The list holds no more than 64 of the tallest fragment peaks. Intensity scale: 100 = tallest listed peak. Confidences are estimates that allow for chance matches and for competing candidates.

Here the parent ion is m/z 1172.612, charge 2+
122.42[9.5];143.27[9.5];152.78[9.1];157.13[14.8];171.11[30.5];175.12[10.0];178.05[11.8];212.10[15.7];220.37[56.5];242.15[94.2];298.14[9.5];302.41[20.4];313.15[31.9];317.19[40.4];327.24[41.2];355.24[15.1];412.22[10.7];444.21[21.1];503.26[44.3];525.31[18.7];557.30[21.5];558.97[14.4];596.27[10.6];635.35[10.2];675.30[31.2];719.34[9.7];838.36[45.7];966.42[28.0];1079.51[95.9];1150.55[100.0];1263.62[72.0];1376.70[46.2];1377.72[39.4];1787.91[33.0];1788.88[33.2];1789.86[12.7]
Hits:
#1 LGAVSEPNTVLLALQYGDADAAR	0.50
#2 LGAISDPNTVLLALQYGDADAAR	0.40
Marked peaks, taking the likeliest candidate: 171.11 (b(2)+), 175.12 (y(1)+), 212.10 (int PN), 242.15 (b(3)+), 313.15 (int PNT), 317.19 (y(3)+), 412.22 (int PNTV), 503.26 (y(5)+), 557.30 (b(6)+), 675.30 (y(7)+), 838.36 (y(8)+), 966.42 (y(9)+), 1079.51 (y(10)+), 1150.55 (y(11)+), 1263.62 (y(12)+), 1376.70 (y(13)+), 1787.91 (y(17)+)

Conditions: The protease here was trypsin. Instrument used: Orbitrap Fusion. Fragment m/z values are singly charged equivalents where a charge could be assigned, and as recorded otherwise.